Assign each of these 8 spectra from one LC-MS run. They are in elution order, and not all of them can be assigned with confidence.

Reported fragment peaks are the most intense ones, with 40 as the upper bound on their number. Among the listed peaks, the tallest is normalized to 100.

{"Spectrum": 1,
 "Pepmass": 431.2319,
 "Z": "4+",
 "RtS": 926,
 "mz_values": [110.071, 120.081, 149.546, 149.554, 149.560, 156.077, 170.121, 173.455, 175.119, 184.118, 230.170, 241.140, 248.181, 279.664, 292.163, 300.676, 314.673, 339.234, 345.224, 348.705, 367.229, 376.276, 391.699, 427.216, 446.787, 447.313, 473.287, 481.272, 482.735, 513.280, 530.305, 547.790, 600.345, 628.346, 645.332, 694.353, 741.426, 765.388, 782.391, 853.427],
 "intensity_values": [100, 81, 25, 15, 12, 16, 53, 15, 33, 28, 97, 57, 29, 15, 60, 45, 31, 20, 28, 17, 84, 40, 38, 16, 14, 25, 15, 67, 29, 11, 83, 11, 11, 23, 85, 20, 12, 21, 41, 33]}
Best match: (tmt)-HNFLQAHN(deam)GQGLR
Probability correct: 99%
Elemental formula: C72[13C]4H117N24[15N]O21 | Error: +1.4 ppm | Backbone bonds with an ion: 11 of 12
Fragment assignments: [(175.119, "y1"), (345.224, "y3"), (473.287, "y4"), (530.305, "y5"), (645.332, "y6"), (782.391, "y7"), (391.699, "y7++"), (853.427, "y8"), (427.216, "y8++"), (547.790, "y10++"), (367.229, "b1"), (184.118, "b1++"), (481.272, "b2"), (241.140, "b2++"), (628.346, "b3"), (314.673, "b3++"), (741.426, "b4"), (513.280, "y5-NH3"), (482.735, "y9-NH3++"), (765.388, "b12-H2O++"), (339.234, "a1"), (600.345, "a3"), (110.071, "imm. H"), (120.081, "imm. F"), (230.170, "cleaved tag")]

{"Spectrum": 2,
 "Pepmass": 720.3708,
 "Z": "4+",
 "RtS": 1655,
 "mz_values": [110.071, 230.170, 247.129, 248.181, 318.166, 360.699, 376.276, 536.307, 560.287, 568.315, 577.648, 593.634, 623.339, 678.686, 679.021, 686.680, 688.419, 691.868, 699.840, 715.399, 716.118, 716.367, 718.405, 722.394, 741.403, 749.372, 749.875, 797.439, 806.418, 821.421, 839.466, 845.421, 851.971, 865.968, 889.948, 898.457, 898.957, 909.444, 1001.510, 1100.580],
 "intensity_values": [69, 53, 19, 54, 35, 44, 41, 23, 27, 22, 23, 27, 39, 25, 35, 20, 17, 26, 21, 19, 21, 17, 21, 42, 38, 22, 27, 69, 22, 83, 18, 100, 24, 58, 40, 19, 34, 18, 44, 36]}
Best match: not identified

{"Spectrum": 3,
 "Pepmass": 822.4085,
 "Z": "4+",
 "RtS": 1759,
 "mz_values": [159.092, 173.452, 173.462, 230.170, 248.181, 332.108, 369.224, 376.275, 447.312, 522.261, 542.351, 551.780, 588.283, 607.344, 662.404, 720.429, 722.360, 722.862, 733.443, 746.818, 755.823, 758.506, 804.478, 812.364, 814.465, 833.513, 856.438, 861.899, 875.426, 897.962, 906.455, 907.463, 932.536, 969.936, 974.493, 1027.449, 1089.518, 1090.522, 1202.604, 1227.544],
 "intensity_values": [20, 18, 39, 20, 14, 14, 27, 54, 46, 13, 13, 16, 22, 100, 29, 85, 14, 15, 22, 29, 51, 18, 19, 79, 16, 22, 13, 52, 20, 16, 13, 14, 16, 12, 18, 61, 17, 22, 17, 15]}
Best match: (tmt)-EN(deam)NHC(cam)HVAC(cam)SALVTDDLTDAIIC(cam)AK(tmt)
Probability correct: 50%
Other contenders: (tmt)-ENN(deam)HC(cam)HVAC(cam)SALVTDDLTDAIIC(cam)AK(tmt) [40%]
Same sequence; the site is what is uncertain.
Fragment assignments for the leading candidate: [(376.275, "y1"), (447.312, "y2"), (607.344, "y3"), (720.429, "y4"), (833.513, "y5"), (588.283, "b3"), (755.823, "b11++"), (812.364, "b12++"), (861.899, "b13++"), (969.936, "b15++"), (1027.449, "b16++"), (1227.544, "b20++"), (746.818, "b11-H2O++"), (332.108, "internal-TDD"), (230.170, "cleaved tag")]

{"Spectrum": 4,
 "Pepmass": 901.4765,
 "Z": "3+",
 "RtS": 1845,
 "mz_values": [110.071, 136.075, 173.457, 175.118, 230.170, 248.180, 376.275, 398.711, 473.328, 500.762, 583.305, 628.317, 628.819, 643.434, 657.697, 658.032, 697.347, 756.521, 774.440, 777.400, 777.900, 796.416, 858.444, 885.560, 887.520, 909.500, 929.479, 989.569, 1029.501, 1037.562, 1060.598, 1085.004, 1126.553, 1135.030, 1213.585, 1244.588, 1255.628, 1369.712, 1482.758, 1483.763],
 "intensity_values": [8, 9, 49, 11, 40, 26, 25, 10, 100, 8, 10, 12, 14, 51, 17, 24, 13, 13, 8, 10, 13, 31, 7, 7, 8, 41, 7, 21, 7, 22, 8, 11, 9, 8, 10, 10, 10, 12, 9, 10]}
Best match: (tmt)-INVAM(ox)IC(cam)QTLVSPPEGNQEISR picked at isotope +1
Probability correct: 70%
Fragment assignments: [(175.118, "y1"), (1029.501, "y9"), (1126.553, "y10"), (1213.585, "y11"), (774.440, "b5"), (887.520, "b6"), (230.170, "cleaved tag")]

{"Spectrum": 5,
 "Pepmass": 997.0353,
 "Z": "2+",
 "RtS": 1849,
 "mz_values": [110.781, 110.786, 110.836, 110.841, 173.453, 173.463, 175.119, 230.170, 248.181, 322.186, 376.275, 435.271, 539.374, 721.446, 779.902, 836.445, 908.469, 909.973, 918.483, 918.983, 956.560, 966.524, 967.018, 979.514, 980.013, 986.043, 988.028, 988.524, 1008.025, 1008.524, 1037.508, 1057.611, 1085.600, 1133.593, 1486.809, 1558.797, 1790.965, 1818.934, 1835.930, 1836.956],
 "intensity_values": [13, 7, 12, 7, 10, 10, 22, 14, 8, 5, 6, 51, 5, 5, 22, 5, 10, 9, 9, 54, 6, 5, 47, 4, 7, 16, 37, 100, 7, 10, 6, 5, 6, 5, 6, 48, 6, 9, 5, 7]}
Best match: (tmt)-AK(tmt)FEELNMDLFR and a sodium ion in place of a proton (+21.982 Da), position not fixed by the fragments
Probability correct: 40%
Fragment assignments: [(175.119, "y1"), (322.186, "y2"), (435.271, "y3"), (908.469, "y7"), (1037.508, "y8"), (956.560, "b4"), (1085.600, "b5"), (1558.797, "b9"), (779.902, "b9++"), (836.445, "b10++"), (1818.934, "b11"), (909.973, "b11++"), (1057.611, "a5"), (988.028, "precursor-H2O++"), (988.524, "precursor-NH3++"), (230.170, "cleaved tag")]

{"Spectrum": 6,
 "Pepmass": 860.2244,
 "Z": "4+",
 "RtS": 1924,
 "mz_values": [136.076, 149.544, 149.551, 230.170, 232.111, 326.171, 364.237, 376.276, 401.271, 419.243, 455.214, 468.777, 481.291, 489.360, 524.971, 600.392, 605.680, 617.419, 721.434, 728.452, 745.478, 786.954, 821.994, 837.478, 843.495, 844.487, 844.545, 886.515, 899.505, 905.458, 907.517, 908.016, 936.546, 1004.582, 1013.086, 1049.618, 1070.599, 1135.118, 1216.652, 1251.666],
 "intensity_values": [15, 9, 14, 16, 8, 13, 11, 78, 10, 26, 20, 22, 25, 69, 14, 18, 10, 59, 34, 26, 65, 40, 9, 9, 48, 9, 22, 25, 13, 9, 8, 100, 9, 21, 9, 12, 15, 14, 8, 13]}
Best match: (tmt)-K(tmt)RGFEVVYM(ox)TEPIDEYC(cam)VQQLK(tmt) picked at isotope +2
Probability correct: 90%
Elemental formula: C146[13C]12H250N33[15N]3O44S2 | Backbone bonds with an ion: 6 of 21
Fragment assignments: [(376.276, "y1"), (489.360, "y2"), (617.419, "y3"), (745.478, "y4"), (844.545, "y5"), (1004.582, "y6"), (600.392, "y3-NH3"), (728.452, "y4-NH3"), (326.171, "internal-PID"), (455.214, "internal-EPID"), (136.076, "imm. Y"), (230.170, "cleaved tag")]

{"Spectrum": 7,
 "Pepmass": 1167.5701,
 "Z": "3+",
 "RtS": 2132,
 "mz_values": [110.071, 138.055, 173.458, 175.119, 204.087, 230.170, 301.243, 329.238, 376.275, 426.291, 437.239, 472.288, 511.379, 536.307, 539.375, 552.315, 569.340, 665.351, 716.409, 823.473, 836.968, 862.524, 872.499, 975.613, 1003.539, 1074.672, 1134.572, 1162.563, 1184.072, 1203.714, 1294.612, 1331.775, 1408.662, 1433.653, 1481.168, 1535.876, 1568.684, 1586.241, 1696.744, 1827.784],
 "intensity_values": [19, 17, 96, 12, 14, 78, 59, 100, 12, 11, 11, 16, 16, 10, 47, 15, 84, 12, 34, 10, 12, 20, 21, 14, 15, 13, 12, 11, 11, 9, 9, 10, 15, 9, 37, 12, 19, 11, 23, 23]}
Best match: (tmt)-VPLPPELVEQFGHMQC(cam)NC(cam)MMGVFPPISR picked at isotope +1
Probability correct: 99%
Elemental formula: C152[13C]4H244N39[15N]O41S5 | Backbone bonds with an ion: 21 of 27
Fragment assignments: [(175.119, "y1"), (472.288, "y4"), (569.340, "y5"), (716.409, "y6"), (872.499, "y8"), (1003.539, "y9"), (1134.572, "y10"), (1294.612, "y11"), (1408.662, "y12"), (1568.684, "y13"), (1696.744, "y14"), (1827.784, "y15"), (1481.168, "y25++"), (1586.241, "y27++"), (329.238, "b1"), (426.291, "b2"), (539.375, "b3"), (862.524, "b6"), (975.613, "b7"), (1074.672, "b8"), (1203.714, "b9"), (1331.775, "b10"), (1535.876, "b12"), (836.968, "b13++"), (552.315, "y5-NH3"), (301.243, "a1"), (511.379, "a3"), (437.239, "internal-LPPE"), (536.307, "internal-PPELV"), (665.351, "internal-PPELVE"), (110.071, "imm. H"), (230.170, "cleaved tag")]

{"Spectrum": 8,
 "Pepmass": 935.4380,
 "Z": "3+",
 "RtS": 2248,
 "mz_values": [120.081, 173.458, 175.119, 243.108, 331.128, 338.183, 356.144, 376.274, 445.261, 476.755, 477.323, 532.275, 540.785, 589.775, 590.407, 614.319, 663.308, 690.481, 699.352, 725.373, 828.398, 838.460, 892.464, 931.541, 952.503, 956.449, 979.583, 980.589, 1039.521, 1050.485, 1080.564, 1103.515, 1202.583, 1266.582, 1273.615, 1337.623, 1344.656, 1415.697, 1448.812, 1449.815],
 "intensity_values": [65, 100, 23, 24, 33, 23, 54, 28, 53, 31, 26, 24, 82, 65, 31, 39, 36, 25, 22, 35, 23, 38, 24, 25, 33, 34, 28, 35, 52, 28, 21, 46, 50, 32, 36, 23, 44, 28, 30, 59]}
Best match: (tmt)-TNPS(ph)NINQFAAAYFQELTM(ox)YR
Probability correct: 95%
Elemental formula: C119[13C]4H184N30[15N]O40PS | Error: +1.5 ppm | Backbone bonds with an ion: 11 of 20
Fragment assignments: [(175.119, "y1"), (338.183, "y2"), (243.108, "y3++"), (699.352, "y5"), (828.398, "y6"), (956.449, "y7"), (1103.515, "y8"), (1266.582, "y9"), (1337.623, "y10"), (445.261, "b2"), (1050.485, "b7"), (1039.521, "y8-CH4SO"), (1202.583, "y9-CH4SO"), (1273.615, "y10-CH4SO"), (1344.656, "y11-CH4SO"), (1415.697, "y12-CH4SO"), (725.373, "b5-H3PO4"), (838.460, "b6-H3PO4"), (952.503, "b7-H3PO4"), (1080.564, "b8-H3PO4"), (120.081, "imm. F")]

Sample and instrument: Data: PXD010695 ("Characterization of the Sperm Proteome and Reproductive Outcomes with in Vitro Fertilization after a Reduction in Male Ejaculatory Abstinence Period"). organism=Homo sapiens. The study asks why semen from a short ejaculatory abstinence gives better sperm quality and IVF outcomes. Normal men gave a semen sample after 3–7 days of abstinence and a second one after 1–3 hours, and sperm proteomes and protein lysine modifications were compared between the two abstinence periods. The sample: material: sperm from semen; clinical group: normal. Proteolytic enzyme: trypsin. Instrument: Orbitrap Fusion; fragmentation: HCD.